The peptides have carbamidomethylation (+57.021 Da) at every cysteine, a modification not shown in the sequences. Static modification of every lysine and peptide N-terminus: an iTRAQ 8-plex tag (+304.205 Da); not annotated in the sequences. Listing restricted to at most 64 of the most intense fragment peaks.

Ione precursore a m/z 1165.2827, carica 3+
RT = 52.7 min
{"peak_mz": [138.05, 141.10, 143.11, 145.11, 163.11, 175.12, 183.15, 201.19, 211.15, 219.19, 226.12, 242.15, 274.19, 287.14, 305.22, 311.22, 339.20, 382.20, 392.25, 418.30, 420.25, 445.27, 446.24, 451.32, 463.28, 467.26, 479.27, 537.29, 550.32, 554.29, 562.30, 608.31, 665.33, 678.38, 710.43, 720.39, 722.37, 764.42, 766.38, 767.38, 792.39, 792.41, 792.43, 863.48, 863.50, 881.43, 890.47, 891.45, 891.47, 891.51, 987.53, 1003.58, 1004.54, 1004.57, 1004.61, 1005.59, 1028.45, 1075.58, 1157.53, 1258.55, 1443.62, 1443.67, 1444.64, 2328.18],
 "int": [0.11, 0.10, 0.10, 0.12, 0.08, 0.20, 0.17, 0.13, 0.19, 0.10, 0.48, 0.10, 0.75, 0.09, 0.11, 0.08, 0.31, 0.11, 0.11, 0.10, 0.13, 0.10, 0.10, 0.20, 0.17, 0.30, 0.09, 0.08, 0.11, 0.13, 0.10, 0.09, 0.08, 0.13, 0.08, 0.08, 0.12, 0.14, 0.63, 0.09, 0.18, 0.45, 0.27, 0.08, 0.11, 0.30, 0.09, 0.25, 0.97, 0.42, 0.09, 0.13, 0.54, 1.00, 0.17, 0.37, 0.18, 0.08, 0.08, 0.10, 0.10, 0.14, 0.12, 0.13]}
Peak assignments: 175.12 (y1 +R), 274.19 (y2 +V), 665.33 (y5 +FED), 766.38 (y6 +T), 1028.45 (y8 +FN[Deamidated]), 1157.53 (y9 +E), 1258.55 (y10 +T), 1443.62 (y12 +GQ), 392.25 (b1 +S), 463.28 (b2 +A), 550.32 (b3 +S), 678.38 (b4 +Q), 792.41 (b5 +N), 891.47 (b6 +V), 1004.57 (b7 +I), 445.27 (b2-H2O), 987.53 (b7-NH3), 226.12 (PQ internal), 242.15 (QL internal), 287.14 (ASQ internal), 339.20 (IPQ internal), 467.26 (PQLQ internal), 554.29 (PQLQS internal)
Peptide call: SASQNVIPQLQSALPLVGQTEFN[Deamidated]TFEDVR, 0.90; SASQNVIPQLQSALPLVGQTEFNTFEDVR with an M+1 precursor, 0.05
The 1 Da shift has two readings: isotope or deamidation.
PTMs: deamidation on N23
Molecular formula: C147[13C]7H245N40[15N]O51
Calculated monoisotopic mass: 3492.8043 Da
Explained intensity: 52%
Measured neutral mass: 3492.826 Da
Stretches of unproven order: P8-V17, G18-Q19, F22-N23, F25-D27

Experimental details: The analysed material came from Arachis hypogaea. Recorded for this sample: run type: fraction series; material: shell; extract: high-pH reversed-phase peptide fraction; itraq channels: mixed treatment conditions. Protease used: trypsin. The instrument used was TripleTOF 5600.